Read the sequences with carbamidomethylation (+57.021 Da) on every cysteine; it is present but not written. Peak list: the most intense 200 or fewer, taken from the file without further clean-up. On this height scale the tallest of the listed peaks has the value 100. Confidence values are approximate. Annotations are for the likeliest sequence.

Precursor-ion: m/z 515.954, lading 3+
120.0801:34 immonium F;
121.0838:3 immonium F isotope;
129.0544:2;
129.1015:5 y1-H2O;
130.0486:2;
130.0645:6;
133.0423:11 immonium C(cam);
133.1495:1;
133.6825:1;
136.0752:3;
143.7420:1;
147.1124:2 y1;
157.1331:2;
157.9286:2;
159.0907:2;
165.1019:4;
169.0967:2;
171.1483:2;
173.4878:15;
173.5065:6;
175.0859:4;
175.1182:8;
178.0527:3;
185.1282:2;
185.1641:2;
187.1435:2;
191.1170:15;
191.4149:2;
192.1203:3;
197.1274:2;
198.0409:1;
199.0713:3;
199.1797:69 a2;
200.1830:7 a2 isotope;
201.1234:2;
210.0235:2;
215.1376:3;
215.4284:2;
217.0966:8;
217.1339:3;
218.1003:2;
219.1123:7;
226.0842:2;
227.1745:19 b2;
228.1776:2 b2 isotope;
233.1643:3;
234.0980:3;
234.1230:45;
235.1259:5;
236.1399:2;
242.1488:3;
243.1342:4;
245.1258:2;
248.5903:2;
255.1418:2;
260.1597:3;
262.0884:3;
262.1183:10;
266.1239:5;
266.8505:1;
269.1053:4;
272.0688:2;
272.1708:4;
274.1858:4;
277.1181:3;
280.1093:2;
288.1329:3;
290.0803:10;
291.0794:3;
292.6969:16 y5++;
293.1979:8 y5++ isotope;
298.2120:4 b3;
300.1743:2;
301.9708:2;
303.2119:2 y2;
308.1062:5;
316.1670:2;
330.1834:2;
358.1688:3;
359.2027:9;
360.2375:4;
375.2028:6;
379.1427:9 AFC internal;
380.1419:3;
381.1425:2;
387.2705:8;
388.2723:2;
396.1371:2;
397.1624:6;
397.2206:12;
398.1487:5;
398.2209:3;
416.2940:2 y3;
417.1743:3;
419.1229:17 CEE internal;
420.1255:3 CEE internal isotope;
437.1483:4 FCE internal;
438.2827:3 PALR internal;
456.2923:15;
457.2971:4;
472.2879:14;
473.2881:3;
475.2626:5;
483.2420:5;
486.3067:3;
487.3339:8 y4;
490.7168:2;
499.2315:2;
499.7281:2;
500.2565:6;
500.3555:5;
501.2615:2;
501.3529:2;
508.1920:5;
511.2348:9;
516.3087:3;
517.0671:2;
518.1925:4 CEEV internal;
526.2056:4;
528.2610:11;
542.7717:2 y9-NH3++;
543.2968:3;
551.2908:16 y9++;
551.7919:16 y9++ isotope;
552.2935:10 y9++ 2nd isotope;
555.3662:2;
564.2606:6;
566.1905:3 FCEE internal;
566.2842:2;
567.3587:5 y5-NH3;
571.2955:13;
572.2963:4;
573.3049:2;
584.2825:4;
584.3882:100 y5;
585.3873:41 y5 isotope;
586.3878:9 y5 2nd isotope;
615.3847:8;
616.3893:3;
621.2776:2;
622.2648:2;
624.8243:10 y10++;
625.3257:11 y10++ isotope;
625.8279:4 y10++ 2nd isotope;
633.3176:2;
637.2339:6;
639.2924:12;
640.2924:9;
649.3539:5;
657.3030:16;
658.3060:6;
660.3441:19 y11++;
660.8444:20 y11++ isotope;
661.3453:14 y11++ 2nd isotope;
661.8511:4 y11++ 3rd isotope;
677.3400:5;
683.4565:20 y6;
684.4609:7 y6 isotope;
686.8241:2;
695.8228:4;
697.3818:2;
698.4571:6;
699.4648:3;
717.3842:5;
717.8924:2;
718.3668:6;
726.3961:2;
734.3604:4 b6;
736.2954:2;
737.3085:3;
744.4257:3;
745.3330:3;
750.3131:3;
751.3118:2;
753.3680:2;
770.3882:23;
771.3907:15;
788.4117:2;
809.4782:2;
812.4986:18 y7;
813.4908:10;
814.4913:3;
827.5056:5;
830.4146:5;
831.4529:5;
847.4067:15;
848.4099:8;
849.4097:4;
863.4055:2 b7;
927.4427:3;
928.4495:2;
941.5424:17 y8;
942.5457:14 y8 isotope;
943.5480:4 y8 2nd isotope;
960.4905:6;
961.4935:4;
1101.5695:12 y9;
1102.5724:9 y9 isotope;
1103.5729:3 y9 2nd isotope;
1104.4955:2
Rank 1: LIAFCEEVPALRK
Reliability: 0.99
Other contenders: nothing close
Chemical formula: C70H116N18O19S | Share of listed intensity explained: 47% | Bond coverage: 11 of 12 | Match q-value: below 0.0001 | Protein match: Interferon-activable protein 204 (Ifi204, P0DOV2) | Location: 65-77 | Protein's organism: Mus musculus | Order not fixed by the main ion series: none

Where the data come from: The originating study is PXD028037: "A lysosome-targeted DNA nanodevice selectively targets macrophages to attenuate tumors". Organism: Mus musculus. Proteins were subjected to digestion with trypsin. Mass spectrometer Orbitrap Fusion Lumos, fragmentation HCD.